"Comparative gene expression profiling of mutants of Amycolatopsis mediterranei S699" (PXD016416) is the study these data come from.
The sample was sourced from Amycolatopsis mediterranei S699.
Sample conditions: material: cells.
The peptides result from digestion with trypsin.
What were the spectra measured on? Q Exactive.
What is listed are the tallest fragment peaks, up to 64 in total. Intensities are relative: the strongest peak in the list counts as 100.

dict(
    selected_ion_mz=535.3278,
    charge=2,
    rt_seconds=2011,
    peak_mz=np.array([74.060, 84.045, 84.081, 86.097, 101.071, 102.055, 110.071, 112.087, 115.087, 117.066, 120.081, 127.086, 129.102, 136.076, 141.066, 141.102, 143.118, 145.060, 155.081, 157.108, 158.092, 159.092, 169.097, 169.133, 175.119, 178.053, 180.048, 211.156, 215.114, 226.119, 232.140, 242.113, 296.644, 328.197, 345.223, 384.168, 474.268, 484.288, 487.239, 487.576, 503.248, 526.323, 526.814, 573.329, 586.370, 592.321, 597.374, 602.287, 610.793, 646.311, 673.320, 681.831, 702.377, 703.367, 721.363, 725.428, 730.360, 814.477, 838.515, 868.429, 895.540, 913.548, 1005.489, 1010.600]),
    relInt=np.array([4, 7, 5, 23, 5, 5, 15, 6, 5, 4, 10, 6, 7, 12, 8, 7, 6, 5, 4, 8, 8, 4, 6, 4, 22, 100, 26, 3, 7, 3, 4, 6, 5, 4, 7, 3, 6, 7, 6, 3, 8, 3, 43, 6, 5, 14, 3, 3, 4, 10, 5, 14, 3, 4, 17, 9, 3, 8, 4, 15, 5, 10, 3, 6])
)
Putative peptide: RVVELQLGR
Confidence: 0.99
Also possible: none found
Mods: none; Theoretical neutral mass: 1068.6404 Da; Explained intensity: 34%; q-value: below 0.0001; Observed mass: 1068.641 Da
Marked peaks:
526.814 prec-NH3 2+
86.097 imm L/I
175.119 y1
913.548 y8
725.428 b6
157.108 y1-H2O
814.477 y7
158.092 y1-NH3
84.045 imm E-H2O
484.288 b4
215.114 y2-NH3
345.223 y3
112.087 imm R-NH3
586.370 y5
102.055 imm E
895.540 b8
101.071 imm Q
232.140 y2
838.515 b7
328.197 y3-NH3
597.374 b5
526.323 prec-H2O 2+
Probably co-isolated: SGPAATNHFEGGGFVR, 3+, precursor 535.26. Ions: b2 145.060, b3 242.113, y6 592.321, y7 721.363, y8 868.429, y9 1005.489